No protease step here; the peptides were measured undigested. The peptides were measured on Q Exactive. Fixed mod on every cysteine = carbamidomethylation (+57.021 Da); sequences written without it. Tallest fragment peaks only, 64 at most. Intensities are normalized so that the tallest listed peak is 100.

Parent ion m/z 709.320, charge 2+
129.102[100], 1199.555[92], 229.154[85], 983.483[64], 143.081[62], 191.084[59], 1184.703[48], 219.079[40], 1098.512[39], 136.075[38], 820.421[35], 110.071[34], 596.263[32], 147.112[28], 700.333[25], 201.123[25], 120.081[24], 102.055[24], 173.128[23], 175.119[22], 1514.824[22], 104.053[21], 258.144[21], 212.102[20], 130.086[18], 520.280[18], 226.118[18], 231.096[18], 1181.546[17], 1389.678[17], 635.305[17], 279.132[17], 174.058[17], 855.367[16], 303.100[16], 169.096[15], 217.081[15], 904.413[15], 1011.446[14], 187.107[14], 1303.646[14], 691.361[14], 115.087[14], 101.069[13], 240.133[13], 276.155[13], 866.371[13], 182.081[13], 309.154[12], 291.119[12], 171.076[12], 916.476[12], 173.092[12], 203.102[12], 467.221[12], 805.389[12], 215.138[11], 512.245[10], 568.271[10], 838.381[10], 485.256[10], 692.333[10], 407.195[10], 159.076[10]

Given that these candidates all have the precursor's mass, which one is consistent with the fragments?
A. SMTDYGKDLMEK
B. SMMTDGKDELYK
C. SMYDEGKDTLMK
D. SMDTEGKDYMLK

Option A.

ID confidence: almost certain
Peak annotations: 102.055 is imm(E) | 104.053 is imm(M) | 129.102 is y_1-H2O | 130.086 is y_1-NH3 | 136.075 is imm(Y) | 147.112 is y_1 | 191.084 is a_2 | 219.079 is b_2 | 258.144 is y_2-H2O | 276.155 is y_2 | 407.195 is y_3 | 520.280 is y_4 | 635.305 is y_5 | 820.421 is y_7 | 983.483 is y_8 | 1011.446 is b_9 | 1098.512 is y_9 | 1181.546 is y_10-H2O | 1199.555 is y_10